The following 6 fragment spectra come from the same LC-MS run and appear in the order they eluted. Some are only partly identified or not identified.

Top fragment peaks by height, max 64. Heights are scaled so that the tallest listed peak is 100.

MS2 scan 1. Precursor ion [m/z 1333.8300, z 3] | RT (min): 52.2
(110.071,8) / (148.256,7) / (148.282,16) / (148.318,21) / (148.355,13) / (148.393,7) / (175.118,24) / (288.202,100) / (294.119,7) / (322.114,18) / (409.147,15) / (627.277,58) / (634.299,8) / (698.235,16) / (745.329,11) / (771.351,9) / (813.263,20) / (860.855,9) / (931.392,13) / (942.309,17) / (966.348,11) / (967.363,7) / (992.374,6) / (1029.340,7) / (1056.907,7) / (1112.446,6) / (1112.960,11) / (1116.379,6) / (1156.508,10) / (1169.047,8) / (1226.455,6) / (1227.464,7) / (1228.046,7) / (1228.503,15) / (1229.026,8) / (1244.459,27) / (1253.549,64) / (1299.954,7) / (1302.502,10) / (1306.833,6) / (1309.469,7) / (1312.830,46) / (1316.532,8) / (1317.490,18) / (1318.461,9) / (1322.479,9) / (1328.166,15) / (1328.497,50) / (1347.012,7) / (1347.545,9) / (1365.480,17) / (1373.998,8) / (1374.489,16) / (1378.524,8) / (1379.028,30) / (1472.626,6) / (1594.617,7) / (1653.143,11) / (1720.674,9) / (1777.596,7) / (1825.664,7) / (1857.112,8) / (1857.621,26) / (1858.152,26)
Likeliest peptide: S(-h2o)DHSSSDDESSKPC(cam)C(cam)DLC(cam)M(ox)C(cam)TASMPPQC(cam)HC(cam)ADIR
Match confidence: 20%
Next best: S(-h2o)DHSSSDDESSKPC(cam)C(cam)DLC(cam)MC(cam)TASM(ox)PPQC(cam)HC(cam)ADIR (confidence 10%); SD(-h2o)HSSSDDESSKPC(cam)C(cam)DLC(cam)MC(cam)TASM(ox)PPQC(cam)HC(cam)ADIR (confidence 5%)
These differ only in where the modification sits.
Peaks accounted for for the leading candidate: imm. H (110.071) | y1 (175.118) | y2 (288.202) | a3 (294.119) | b3 (322.114) | b4 (409.147) | y10++ (627.277) | y5 (634.299) | b7 (698.235) | y6 (771.351) | b8 (813.263) | y7 (931.392) | b9 (942.309) | y16-NH3++ (967.363) | b10 (1029.340) | y18++ (1112.446) | b11 (1116.379) | y9 (1156.508) | b12-H2O (1226.455) | b12-H2O isotope (1227.464) | b12 (1244.459) | y10 (1253.549) | b23-NH3++ (1299.954) | precursor-NH3+++ (1328.166) | precursor-NH3+++ isotope (1328.497) | b24-NH3++ (1365.480) | y22++ (1378.524)

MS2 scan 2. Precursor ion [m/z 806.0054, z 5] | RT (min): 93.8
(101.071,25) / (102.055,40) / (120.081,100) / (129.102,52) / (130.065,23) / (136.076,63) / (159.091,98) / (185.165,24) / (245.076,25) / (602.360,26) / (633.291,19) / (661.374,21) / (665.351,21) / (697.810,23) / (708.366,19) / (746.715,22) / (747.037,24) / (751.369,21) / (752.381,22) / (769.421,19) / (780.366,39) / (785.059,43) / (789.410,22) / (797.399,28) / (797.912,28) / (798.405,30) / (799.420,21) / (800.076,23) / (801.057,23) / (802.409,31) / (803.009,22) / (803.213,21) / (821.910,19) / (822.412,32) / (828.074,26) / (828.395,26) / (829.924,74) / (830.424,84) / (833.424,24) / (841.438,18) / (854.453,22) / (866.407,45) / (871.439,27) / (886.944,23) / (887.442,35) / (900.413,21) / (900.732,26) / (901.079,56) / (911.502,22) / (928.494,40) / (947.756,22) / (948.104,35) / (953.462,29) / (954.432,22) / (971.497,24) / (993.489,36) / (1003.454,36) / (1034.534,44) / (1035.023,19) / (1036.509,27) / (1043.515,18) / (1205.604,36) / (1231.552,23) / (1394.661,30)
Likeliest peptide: no reliable match

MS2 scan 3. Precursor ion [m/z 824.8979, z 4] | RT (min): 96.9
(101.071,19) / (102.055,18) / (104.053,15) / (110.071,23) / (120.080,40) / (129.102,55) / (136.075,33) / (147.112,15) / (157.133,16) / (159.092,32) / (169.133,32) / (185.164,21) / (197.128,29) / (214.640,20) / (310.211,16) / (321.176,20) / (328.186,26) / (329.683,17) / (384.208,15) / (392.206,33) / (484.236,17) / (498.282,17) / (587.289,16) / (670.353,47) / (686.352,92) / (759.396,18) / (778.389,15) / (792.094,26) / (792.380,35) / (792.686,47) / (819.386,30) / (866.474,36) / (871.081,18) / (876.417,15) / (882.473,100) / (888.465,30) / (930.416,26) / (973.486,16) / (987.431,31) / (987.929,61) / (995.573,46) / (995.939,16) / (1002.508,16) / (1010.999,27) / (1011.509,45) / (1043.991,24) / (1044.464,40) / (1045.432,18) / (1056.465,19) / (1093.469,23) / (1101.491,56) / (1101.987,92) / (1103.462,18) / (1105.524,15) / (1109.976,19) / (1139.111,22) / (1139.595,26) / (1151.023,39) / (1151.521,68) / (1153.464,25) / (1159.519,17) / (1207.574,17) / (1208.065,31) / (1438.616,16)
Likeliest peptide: TPLM(ox)QVPVLVDLN(deam)GNHLWVN(deam)C(cam)EQHYSSK
Match confidence: 55%
Next best: TPLM(ox)QVPVLVDLN(deam)GNHLWVNC(cam)EQ(deam)HYSSK (confidence 20%); TP(ox)LMQVPVLVDLN(deam)GNHLWVNC(cam)EQ(deam)HYSSK (confidence 10%)
These differ only in where the modification sits.
Peaks accounted for for the leading candidate: imm. Q (101.071) | imm. E (102.055) | imm. M (104.053) | imm. H (110.071) | y1-H2O (129.102) | imm. Y (136.075) | y1 (147.112) | imm. W (159.092) | internal VP-CO (169.133) | internal VP (197.128) | internal PVL (310.211) | y3 (321.176) | internal LVD (328.186) | y4 (484.236) | b5 (587.289) | b6 (686.352) | y22+++ (871.081) | b8 (882.473) | y15++ (930.416) | y16++ (987.929) | b9 (995.573) | y17++ (1044.464) | y18-NH3++ (1093.469) | y18++ (1101.987) | y19++ (1151.521) | y9 (1153.464) | y20++ (1208.065) | y11 (1438.616)

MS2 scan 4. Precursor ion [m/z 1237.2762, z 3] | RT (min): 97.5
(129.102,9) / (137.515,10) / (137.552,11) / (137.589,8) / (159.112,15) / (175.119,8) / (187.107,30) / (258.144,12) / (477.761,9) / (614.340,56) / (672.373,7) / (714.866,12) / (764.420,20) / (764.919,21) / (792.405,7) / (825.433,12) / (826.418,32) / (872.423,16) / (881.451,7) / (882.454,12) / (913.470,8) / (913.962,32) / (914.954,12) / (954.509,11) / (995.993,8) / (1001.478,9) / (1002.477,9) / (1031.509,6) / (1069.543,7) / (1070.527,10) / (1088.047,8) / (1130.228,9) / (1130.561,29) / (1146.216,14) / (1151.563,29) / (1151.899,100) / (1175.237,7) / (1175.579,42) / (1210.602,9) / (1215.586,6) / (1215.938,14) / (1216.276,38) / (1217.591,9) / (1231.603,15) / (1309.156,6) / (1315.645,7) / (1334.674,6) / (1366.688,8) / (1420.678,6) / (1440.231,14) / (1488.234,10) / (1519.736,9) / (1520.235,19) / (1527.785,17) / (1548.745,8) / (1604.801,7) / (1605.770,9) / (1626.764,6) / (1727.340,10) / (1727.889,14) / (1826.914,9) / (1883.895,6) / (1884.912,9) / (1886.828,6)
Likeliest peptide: SVAPFGLC(cam)FNSNKINAYPSVDLVM(ox)DKPN(deam)GPVWR
Match confidence: 90%
Peaks accounted for: a2 (159.112) | y1 (175.119) | b2 (187.107) | b3 (258.144) | y8++ (477.761) | y5 (614.340) | b7 (672.373) | y12++ (714.866) | y7 (826.418) | y16++ (913.962) | y8 (954.509) | y9 (1069.543) | y19++ (1088.047) | y30+++ (1151.563) | y30+++ isotope (1151.899) | y31+++ (1175.237) | precursor-CH4SO+++ (1215.938) | precursor-CH4SO+++ isotope (1216.276) | precursor-NH3+++ (1231.603) | y23++ (1309.156) | y11 (1315.645) | y26++ (1519.736) | y26++ isotope (1520.235) | b28++ (1548.745) | y28++ (1604.801) | y16 (1826.914) | b17 (1883.895) | b17 isotope (1884.912)

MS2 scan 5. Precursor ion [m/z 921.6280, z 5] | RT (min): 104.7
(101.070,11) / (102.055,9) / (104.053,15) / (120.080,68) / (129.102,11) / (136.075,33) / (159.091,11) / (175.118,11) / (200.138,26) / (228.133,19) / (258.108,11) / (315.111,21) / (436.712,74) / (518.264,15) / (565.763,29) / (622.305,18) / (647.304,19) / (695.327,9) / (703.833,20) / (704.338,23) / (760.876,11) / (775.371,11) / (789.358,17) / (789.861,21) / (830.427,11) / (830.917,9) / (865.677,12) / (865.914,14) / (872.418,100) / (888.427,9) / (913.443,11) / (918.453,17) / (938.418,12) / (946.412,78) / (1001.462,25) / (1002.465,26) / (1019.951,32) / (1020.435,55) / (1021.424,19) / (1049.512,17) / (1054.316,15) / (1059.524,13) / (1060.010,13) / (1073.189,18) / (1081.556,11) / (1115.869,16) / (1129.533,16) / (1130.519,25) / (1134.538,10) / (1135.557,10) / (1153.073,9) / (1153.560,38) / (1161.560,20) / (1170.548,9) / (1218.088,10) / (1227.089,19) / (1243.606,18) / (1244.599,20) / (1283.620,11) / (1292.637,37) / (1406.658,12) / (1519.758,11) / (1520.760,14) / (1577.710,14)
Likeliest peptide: RPSYTNGPQEIYIQQGN(deam)GIFGMIFPGC(cam)PSTYQEPQESQQR
Match confidence: 75%
Peaks accounted for: imm. Q (101.070) | imm. E (102.055) | imm. M (104.053) | imm. F (120.080) | imm. Y (136.075) | y1 (175.118) | internal QE (258.108) | internal PGC(cam) (315.111) | y7++ (436.712) | y4 (518.264) | b10++ (565.763) | b11++ (622.305) | y5 (647.304) | b12-NH3++ (695.327) | b12++ (703.833) | b12++ isotope (704.338) | y6 (775.371) | y13++ (789.358) | y13++ isotope (789.861) | y7 (872.418) | b15++ (888.427) | y16++ (946.412) | b9 (1001.462) | b9 isotope (1002.465) | y17++ (1019.951) | b19++ (1059.524) | y9 (1129.533) | b10 (1130.519) | b21++ (1161.560) | b22-H2O++ (1218.088) | b22++ (1227.089) | b11 (1243.606) | b11 isotope (1244.599) | b23++ (1283.620) | b12 (1406.658) | b13 (1519.758) | b13 isotope (1520.760) | y13 (1577.710)

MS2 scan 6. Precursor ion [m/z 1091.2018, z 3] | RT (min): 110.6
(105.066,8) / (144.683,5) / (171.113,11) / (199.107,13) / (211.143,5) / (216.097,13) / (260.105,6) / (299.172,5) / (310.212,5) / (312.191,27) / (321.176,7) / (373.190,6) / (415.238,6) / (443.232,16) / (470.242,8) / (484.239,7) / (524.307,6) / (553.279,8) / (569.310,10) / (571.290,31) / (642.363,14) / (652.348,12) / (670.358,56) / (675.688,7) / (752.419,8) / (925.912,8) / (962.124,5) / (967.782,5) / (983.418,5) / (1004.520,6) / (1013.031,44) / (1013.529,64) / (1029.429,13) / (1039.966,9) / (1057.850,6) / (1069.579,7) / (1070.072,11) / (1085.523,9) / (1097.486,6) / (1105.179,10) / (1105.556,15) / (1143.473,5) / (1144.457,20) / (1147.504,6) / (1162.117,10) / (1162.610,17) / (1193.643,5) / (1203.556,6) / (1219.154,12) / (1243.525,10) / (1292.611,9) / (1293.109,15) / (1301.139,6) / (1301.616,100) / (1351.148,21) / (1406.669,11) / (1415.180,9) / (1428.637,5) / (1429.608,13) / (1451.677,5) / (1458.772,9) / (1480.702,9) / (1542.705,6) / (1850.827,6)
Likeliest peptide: TPLMQVPVLVDLN(deam)GNHLWVN(deam)C(cam)EQQYSSK
Match confidence: 95%
Peaks accounted for: a2 (171.113) | b2 (199.107) | internal PL (211.143) | internal MQ (260.105) | internal PVL (310.212) | b3 (312.191) | y3 (321.176) | internal LMQ (373.190) | a4 (415.238) | b4 (443.232) | internal PLMQ (470.242) | y4 (484.239) | internal PVLVD (524.307) | b5-H2O (553.279) | internal PLMQV (569.310) | b5 (571.290) | a6 (642.363) | b6-H2O (652.348) | b6 (670.358) | y15++ (925.912) | y16++ (983.418) | y8 (1029.429) | y17++ (1039.966) | precursor-NH3+++ (1085.523) | y18++ (1097.486) | y9 (1144.457) | y20++ (1203.556) | y10 (1243.525) | y22-H2O++ (1292.611) | y22-NH3++ (1293.109) | y22++ (1301.616) | y23++ (1351.148) | y24-NH3++ (1406.669) | y24++ (1415.180) | y11 (1429.608) | y25++ (1480.702) | y15 (1850.827)

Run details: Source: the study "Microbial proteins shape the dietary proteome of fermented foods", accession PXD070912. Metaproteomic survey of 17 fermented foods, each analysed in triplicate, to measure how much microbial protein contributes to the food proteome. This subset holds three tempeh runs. Recorded for this sample: material: tempeh; extract: SDS lysate, S-Trap tryptic peptides. Proteins were proteolysed with trypsin. Peptides were fragmented with HCD and the spectra were recorded on Orbitrap Exploris 480.